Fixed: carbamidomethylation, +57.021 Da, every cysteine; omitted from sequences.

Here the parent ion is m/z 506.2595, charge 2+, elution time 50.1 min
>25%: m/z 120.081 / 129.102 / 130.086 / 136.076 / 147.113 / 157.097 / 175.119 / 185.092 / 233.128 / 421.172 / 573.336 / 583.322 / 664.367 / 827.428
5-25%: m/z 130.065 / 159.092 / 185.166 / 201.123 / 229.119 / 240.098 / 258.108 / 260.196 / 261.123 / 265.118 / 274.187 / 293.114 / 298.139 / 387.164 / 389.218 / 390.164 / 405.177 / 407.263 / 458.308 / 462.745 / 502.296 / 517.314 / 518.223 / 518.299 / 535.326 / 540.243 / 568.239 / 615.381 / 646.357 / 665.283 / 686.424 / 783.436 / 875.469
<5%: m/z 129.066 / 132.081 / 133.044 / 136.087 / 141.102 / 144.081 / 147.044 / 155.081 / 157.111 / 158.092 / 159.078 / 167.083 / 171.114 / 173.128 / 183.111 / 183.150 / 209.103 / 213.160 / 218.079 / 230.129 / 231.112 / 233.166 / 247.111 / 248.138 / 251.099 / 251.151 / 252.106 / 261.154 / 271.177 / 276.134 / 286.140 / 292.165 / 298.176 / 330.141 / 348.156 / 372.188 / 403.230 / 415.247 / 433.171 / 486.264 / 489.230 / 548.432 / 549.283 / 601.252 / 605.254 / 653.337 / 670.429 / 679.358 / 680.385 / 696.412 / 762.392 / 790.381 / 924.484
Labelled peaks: 147.11 y1 +K | 260.20 y2 +L | 407.26 y3 +F | 535.33 y4 +Q | 664.37 y5 +E | 827.43 y6 +Y | 924.48 y7 +P | 462.75 y7^2 | 185.09 b2 +SP | 348.16 b3 +Y | 605.25 b5 +EQ | 129.10 y1-H2O | 130.09 y1-NH3 | 517.31 y4-H2O | 518.30 y4-NH3 | 646.36 y5-H2O | 167.08 b2-H2O | 330.14 b3-H2O | 157.10 a2 | 233.13 internal PY-CO | 240.10 internal EQ-H2O | 248.14 internal QF-CO | 258.11 internal EQ | 261.12 internal PY | 265.12 internal YE-CO | 276.13 internal QF | 293.11 internal YE | 387.16 internal EQF-H2O | 389.22 internal QFL | 390.16 internal PYE | 405.18 internal EQF | 421.17 internal YEQ | 518.22 internal PYEQ | 568.24 internal YEQF | 120.08 imm(F) | 136.08 imm(Y)
Plausible peptides: {"SPYEQFLK": "99%"}
Modified residues: none
Elemental formula: C48H70N10O14
Precursor mass error: -2.8 ppm
Share of listed intensity explained: 67%
Bond coverage: 7 of 7
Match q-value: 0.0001
Taxon: Mus musculus
Stretches of unproven order: none

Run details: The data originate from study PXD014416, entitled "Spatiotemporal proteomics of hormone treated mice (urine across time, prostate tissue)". Taxon: Mus musculus. Sample details: material: prostate; treatment: untreated; time: 8 weeks. Enzymatic digestion was performed using trypsin. Peptides were fragmented with HCD and the spectra were recorded on Q Exactive.